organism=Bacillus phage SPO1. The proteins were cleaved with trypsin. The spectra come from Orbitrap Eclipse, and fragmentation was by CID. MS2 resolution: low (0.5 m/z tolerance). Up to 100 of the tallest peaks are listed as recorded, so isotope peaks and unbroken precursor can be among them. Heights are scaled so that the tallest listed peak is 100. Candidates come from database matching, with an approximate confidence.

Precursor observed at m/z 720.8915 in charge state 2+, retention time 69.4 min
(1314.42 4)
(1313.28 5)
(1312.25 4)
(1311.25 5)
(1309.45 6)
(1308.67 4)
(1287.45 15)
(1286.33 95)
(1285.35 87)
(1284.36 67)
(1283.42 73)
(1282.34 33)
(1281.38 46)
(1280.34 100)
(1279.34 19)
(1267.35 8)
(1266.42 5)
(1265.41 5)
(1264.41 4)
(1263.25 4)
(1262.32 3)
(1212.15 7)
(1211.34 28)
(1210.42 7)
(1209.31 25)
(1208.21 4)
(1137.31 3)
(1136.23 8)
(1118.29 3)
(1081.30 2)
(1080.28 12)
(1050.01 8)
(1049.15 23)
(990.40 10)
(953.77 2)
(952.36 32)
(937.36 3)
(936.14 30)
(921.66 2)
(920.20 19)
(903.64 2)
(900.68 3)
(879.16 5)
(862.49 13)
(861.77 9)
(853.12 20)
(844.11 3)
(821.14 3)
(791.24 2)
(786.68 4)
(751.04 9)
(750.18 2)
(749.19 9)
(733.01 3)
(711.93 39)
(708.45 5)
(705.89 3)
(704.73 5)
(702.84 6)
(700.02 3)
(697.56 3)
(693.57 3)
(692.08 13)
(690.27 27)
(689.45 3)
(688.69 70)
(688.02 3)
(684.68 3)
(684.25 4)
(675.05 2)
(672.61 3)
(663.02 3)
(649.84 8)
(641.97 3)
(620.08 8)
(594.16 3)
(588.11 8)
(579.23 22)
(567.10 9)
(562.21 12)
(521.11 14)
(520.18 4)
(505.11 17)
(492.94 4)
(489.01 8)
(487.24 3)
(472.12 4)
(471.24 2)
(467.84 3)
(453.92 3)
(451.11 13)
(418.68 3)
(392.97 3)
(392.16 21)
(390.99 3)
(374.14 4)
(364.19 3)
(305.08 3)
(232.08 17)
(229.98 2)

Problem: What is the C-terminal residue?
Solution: Arginine, i.e. R.

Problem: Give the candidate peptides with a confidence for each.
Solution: [+304.2071]-SLGQYVQEGR, probability 0.99

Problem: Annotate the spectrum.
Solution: 232.08 [y2]; 364.19 [a1]; 392.16 [b1]; 392.97 [b1 M+1]; 487.24 [b2-H2O]; 489.01 [y4]; 505.11 [b2]; 562.21 [b3]; 588.11 [y5]; 690.27 [b4]; 711.93 [p-H2O^2]; 751.04 [y6]; 853.12 [b5]; 879.16 [y7]; 936.14 [y8]; 952.36 [b6]; 1049.15 [y9]; 1050.01 [y9 M+1]; 1080.28 [b7]; 1081.30 [b7 M+1]; 1209.31 [b8]; 1210.42 [b8 M+1]; 1266.42 [b9]

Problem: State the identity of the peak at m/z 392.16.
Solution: The ion at m/z 392.16 is b1, corresponding to the first residue (S), charge 1+.

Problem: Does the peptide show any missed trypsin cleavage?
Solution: No.